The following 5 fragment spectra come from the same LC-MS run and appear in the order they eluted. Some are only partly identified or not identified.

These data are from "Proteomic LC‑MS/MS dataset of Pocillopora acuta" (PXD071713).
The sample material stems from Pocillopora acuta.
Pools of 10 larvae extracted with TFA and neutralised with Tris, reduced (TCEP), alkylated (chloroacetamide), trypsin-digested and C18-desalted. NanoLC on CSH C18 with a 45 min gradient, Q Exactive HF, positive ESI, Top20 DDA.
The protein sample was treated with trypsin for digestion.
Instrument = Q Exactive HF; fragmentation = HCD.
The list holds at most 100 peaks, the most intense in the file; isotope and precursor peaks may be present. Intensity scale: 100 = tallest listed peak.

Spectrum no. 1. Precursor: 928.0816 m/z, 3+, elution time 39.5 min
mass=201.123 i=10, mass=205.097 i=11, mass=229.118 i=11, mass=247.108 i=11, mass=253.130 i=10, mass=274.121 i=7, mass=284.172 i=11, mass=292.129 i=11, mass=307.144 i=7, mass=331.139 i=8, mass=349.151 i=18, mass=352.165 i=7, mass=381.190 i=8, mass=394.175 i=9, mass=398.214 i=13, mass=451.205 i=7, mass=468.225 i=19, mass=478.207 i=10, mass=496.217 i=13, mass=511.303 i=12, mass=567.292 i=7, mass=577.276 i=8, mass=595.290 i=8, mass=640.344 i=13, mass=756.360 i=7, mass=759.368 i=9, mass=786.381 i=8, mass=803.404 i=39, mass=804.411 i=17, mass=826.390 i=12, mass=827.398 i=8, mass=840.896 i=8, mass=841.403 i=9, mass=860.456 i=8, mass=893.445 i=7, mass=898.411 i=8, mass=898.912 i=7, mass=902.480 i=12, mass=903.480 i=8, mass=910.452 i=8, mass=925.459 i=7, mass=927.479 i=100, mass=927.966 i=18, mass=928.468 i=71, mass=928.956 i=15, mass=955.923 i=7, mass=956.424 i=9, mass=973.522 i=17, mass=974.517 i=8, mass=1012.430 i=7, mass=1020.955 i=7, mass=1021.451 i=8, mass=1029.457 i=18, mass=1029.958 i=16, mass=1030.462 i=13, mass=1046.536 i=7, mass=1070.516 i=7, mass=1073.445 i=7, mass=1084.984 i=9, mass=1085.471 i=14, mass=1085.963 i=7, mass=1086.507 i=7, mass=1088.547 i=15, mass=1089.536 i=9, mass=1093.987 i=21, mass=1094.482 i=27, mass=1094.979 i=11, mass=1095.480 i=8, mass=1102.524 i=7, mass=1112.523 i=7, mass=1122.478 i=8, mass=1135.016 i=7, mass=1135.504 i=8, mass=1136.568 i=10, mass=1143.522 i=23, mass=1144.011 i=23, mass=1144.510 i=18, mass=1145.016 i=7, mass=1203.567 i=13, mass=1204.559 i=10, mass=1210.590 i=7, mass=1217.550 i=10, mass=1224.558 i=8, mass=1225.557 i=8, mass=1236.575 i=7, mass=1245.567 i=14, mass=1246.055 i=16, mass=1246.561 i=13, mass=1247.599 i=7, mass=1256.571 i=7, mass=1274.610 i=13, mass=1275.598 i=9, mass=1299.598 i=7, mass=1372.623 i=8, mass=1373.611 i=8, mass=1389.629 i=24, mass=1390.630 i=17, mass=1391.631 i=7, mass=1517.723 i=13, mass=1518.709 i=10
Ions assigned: y2 284.172 | y3 398.214 | y4 511.303 | y5 640.344 | y6 803.404 | y7 902.480 | y8 973.522 | y9 1088.547 | y10 1203.567 | y11 1274.610 | y12 1389.629 | y13 1517.723 | y13++ 759.368 | y14++ 840.896 | y15++ 898.411 | y16++ 955.923 | y17++ 1029.457 | y18++ 1093.987 | y19++ 1143.522 | y21++ 1245.567 | b3 292.129 | b4 349.151 | b5 496.217 | b6 595.290 | y3-NH3 381.190 | y6-NH3 786.381 | y9-H2O 1070.516 | y11-H2O 1256.571 | y12-NH3 1372.623 | y17-NH3++ 1020.955 | y18-H2O++ 1084.984 | y18-NH3++ 1085.471 | y19-NH3++ 1135.016 | y21-H2O++ 1236.575 | b3-H2O 274.121 | b4-H2O 331.139 | b5-H2O 478.207 | b6-H2O 577.276 | a5 468.225 | a6 567.292 | int VE-CO 201.123 | int GF 205.097 | int VE 229.118 | int FGF 352.165 | y6 isotope 804.411 | y14++ isotope 841.403 | y15++ isotope 898.912 | y7 isotope 903.480 | y16++ isotope 956.424 | y8 isotope 974.517 | y17-NH3++ isotope 1021.451 | y17++ isotope 1029.958 | y17++ 2nd isotope 1030.462 | y18++ isotope 1094.482 | y18++ 2nd isotope 1094.979 | y18++ 3rd isotope 1095.480 | y12 isotope 1390.630 | y12 2nd isotope 1391.631
Ranking:
1. SGFGFVEFDDYKDADDAVYELNHK picked at isotope +1 | 99%
Matched intensity: 56% | Residues the ladder does not order: S1-F3, H23-K24

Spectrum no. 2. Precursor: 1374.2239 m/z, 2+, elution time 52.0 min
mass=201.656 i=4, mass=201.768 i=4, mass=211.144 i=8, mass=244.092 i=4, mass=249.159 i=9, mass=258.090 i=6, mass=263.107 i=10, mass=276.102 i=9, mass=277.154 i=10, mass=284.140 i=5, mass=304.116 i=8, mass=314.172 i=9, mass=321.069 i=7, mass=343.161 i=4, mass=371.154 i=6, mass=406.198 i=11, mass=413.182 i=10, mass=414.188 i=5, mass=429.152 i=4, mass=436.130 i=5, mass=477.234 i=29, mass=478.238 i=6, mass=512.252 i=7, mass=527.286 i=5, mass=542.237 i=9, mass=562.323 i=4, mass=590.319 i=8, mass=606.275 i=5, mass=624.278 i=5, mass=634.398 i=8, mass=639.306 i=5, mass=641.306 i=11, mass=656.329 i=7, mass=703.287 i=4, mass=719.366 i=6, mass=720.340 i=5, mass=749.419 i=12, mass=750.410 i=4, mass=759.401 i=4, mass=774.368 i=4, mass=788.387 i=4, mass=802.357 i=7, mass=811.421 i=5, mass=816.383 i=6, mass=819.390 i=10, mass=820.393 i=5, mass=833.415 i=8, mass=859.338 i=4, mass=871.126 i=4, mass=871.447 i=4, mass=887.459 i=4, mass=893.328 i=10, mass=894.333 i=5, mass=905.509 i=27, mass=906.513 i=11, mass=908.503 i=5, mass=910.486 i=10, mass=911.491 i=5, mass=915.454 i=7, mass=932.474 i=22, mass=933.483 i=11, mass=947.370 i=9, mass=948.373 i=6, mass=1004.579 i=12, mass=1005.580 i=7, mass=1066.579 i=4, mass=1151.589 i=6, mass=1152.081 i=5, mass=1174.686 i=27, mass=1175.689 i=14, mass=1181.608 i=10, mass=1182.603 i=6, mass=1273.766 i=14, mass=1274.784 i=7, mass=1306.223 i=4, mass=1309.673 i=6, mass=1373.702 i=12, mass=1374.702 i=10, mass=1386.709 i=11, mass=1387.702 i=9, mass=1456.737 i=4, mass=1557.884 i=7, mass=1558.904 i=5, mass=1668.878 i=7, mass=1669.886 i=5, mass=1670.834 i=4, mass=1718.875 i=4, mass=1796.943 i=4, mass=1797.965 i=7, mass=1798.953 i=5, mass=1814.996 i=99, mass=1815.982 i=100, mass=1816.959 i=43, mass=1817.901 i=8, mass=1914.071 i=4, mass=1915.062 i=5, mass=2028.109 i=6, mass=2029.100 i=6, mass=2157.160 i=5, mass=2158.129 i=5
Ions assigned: y5 634.398 | y6 749.419 | y8 905.509 | y9 1004.579 | y11 1174.686 | y12 1273.766 | y15 1557.884 | y17 1814.996 | y18 1914.071 | y19 2028.109 | y20 2157.160 | b2 277.154 | b3 406.198 | b4 477.234 | b5 590.319 | b6 719.366 | b7 833.415 | b8 932.474 | y17-H2O 1796.943 | y17-NH3 1797.965 | b7-NH3 816.383 | b8-NH3 915.454 | a2 249.159 | a5 562.323 | int EN 244.092 | int PC(+57.02) 258.090 | int IEA 314.172 | int ENV 343.161 | int PC(+57.02)GNI 542.237 | int PC(+57.02)GNIV 641.306 | b4 isotope 478.238 | y8 isotope 906.513 | b8 isotope 933.483 | y9 isotope 1005.580 | y11 isotope 1175.689 | y18 isotope 1915.062 | y19 isotope 2029.100
Ranking:
1. YIEAIENVPC(+57.02)GNIVGLVGVDQFLVK picked at isotope +1 | 99%
Matched intensity: 47% | Residues the ladder does not order: Y1-I2, P9-C10, G11-I13, G15-L16, G18-V19, Q21-K25

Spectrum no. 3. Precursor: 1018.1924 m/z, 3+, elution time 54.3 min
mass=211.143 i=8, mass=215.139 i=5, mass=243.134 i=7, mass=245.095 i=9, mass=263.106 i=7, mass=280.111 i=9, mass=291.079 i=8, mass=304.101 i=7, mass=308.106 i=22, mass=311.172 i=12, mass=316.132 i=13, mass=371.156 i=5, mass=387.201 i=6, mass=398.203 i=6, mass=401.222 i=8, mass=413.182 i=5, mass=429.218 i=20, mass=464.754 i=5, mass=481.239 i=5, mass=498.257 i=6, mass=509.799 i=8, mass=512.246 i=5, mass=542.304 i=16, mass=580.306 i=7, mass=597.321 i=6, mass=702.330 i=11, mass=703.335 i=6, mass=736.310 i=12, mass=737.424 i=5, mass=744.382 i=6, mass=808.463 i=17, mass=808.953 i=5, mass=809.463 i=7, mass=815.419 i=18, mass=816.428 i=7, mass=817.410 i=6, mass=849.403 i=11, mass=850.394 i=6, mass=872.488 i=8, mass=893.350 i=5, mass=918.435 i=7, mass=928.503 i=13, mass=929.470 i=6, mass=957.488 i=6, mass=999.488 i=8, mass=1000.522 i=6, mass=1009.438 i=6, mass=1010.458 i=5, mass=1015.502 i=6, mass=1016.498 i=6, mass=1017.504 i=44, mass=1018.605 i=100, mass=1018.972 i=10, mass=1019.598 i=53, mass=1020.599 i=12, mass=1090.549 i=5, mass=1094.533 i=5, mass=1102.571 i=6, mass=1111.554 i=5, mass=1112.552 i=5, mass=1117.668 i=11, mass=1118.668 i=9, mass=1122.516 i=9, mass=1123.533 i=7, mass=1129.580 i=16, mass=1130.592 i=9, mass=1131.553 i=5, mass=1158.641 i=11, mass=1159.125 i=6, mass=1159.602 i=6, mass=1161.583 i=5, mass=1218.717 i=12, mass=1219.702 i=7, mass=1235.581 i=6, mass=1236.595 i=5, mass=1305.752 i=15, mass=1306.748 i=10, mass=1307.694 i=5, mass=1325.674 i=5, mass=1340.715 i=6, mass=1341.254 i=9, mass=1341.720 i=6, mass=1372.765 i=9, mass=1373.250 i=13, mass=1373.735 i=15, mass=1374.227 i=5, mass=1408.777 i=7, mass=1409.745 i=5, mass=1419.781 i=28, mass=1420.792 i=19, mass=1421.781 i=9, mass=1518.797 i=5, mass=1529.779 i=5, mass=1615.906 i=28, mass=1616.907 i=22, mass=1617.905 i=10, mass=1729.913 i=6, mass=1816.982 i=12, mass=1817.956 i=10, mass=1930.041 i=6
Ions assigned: y6 737.424 | y7 808.463 | y9++ 509.799 | y10 1117.668 | y11 1218.717 | y12 1305.752 | y13 1419.781 | y15 1615.906 | y17 1816.982 | y18 1930.041 | y21++ 1158.641 | y25++ 1372.765 | b2 308.106 | b6 736.310 | b7 849.403 | b8 1009.438 | b9 1122.516 | b10 1235.581 | a2 280.111 | int NPV 311.172 | int PM(+15.99)A 316.132 | int SNPV 398.203 | int PM(+15.99)AI 429.218 | int PIASE 498.257 | int PM(+15.99)AII 542.304 | int PIASEV 597.321 | int PM(+15.99)AIIC(+57.02) 702.330 | int PM(+15.99)AIIC(+57.02) isotope 703.335 | y7 isotope 809.463 | y10 isotope 1118.668 | y12 isotope 1306.748 | y13 isotope 1420.792 | y15 isotope 1616.907 | y15 2nd isotope 1617.905
Ranking:
1. FC(+57.02)PM(+15.99)AIIC(+57.02)IISNPVNSTVPIASEVFKK picked at isotope +1 | 75%
2. FC(+57.02)PM(+15.99)AIIC(+57.02)IISN(+0.98)PVNSTVPIASEVFKK | 10%
A deamidated peptide is hard to tell from a heavier isotope of the unmodified one.

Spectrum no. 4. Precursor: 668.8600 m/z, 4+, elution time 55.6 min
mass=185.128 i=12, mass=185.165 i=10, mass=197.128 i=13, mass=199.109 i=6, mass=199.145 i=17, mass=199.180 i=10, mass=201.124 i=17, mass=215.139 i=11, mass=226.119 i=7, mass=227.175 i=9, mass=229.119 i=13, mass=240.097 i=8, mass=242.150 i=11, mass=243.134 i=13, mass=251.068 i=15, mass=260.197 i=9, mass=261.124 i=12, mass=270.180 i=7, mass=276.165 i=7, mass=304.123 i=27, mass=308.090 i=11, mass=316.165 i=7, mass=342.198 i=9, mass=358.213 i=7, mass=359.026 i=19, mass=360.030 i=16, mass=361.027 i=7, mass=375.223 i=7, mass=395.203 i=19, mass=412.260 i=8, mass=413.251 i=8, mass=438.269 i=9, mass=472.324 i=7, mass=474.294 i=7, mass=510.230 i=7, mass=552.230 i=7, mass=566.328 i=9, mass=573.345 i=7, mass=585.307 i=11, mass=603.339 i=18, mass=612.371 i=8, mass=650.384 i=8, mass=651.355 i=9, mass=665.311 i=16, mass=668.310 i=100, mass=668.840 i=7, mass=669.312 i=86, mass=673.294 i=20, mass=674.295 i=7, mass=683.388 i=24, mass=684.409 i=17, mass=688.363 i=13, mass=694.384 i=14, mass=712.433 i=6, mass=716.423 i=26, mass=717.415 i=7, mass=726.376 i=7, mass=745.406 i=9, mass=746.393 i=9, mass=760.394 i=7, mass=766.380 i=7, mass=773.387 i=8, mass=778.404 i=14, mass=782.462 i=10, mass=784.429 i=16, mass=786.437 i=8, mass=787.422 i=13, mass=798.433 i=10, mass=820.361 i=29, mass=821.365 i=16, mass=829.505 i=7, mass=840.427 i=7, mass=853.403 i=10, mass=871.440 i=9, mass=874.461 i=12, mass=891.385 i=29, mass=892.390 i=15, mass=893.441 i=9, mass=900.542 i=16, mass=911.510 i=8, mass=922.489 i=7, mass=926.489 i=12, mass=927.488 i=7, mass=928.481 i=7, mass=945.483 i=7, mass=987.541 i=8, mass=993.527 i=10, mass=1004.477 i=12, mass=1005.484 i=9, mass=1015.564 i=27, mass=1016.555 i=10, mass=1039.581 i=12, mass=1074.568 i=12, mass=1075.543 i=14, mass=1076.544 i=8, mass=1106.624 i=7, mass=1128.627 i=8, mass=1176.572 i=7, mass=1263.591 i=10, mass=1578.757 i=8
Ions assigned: y3 395.203 | y4 510.230 | y5 673.294 | y6 820.361 | y7 891.385 | y8 1004.477 | y10 1176.572 | y11 1263.591 | y14 1578.757 | y17++ 945.483 | b2 199.145 | b3 270.180 | b5 412.260 | b7 612.371 | b9 782.462 | y5 isotope 674.295 | y6 isotope 821.365 | y7 isotope 892.390 | y8 isotope 1005.484
Ranking:
1. VVAAAVTLGIPTPAFSTALAFYDGYR picked at isotope +1 | 99%
Matched intensity: 19% | Residues the ladder does not order: V6-T7, L8-G9, I10-T12, P13-F15, T17-A18, G24-R26

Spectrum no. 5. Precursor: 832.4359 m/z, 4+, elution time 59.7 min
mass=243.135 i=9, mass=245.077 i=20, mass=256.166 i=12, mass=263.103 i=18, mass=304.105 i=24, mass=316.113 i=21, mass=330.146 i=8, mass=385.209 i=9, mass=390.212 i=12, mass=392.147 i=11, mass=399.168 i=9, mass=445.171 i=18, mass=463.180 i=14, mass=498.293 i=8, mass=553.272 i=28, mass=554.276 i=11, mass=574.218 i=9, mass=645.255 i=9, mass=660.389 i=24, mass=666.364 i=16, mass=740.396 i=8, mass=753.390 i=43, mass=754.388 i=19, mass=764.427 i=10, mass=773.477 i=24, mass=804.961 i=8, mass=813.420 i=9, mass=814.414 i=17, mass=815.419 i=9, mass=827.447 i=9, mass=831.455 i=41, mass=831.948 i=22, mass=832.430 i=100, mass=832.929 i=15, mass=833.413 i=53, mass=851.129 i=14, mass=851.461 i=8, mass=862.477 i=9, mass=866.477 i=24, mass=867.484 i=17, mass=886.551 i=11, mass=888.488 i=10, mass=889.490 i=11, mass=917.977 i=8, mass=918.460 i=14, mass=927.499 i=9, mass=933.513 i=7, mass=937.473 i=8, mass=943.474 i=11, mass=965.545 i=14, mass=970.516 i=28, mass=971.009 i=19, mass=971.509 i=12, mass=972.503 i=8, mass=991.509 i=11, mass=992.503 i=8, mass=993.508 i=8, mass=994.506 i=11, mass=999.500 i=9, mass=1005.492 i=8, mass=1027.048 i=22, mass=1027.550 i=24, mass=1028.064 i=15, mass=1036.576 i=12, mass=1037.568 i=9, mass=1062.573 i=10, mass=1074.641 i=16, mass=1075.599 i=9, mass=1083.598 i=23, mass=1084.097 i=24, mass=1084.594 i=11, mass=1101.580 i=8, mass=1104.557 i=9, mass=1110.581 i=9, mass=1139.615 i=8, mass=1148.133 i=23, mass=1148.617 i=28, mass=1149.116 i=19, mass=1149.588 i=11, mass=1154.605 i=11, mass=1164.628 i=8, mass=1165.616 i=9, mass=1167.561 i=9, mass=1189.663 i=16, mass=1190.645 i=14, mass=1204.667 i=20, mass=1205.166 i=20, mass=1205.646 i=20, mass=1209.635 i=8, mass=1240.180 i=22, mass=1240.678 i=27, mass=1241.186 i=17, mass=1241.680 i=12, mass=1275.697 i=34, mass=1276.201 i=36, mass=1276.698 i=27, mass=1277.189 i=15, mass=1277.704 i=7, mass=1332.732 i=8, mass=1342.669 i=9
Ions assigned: y5 660.389 | y6 773.477 | y7 886.551 | y9 1074.641 | y10 1189.663 | y13++ 804.961 | y14++ 862.477 | y16++ 970.516 | y17++ 1027.048 | y18++ 1083.598 | y19++ 1148.133 | y20++ 1204.667 | y21++ 1240.180 | y22++ 1275.697 | y23+++ 888.488 | b4 463.180 | y15-H2O++ 917.977 | y19-NH3++ 1139.615 | b3-H2O 330.146 | b4-H2O 445.171 | b5-H2O 574.218 | b6-H2O 645.255 | int AIA 256.166 | int DEA 316.113 | int EAIA 385.209 | int FDE 392.147 | y17++ isotope 1027.550 | y18++ isotope 1084.097 | y18++ 2nd isotope 1084.594 | y20++ isotope 1205.166 | y21++ isotope 1240.678 | y21++ 2nd isotope 1241.186 | y21++ 3rd isotope 1241.680 | y22++ isotope 1276.201 | y22++ 2nd isotope 1276.698 | y22++ 3rd isotope 1277.189
Ranking:
1. EAFDEAIAALELLSEDKYKDSTLIMQLLR picked at isotope +1 | 99%
Matched intensity: 39% | Residues the ladder does not order: E1-D4, E5-A6, S14-E15, K17-K19, S21-T22, M25-R29